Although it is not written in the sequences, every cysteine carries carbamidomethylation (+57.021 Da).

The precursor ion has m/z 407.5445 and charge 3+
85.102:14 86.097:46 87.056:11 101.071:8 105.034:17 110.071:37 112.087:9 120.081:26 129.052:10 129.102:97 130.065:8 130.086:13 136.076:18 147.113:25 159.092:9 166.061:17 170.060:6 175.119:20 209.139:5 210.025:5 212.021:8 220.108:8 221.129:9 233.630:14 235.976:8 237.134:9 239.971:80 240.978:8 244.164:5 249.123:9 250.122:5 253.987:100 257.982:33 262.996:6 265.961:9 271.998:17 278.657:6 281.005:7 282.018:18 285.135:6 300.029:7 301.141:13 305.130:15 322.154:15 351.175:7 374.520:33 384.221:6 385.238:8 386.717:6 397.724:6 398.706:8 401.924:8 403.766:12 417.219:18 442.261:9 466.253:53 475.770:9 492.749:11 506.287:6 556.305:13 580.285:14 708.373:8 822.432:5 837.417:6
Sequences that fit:
1. VHFEKYNQR 99%
Mods: none | Chemical formula: C55H81N17O15 | Theoretical neutral mass: 1219.6098 Da | Neutral mass: 1219.612 Da
Identified fragments:
H immonium: 110.071
y8+++: 374.520
F immonium: 120.081
y1: 175.119
Y immonium: 136.076
y3: 417.219
y4: 580.285
y7++: 492.749
N immonium: 87.056
R-NH3 immonium: 112.087
b2: 237.134
Q immonium: 101.071
y5: 708.373
y6: 837.417
a2: 209.139

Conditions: Organisms in this study: Homo sapiens and Mus musculus. Proteins were digested with trypsin. Instrument = Q Exactive.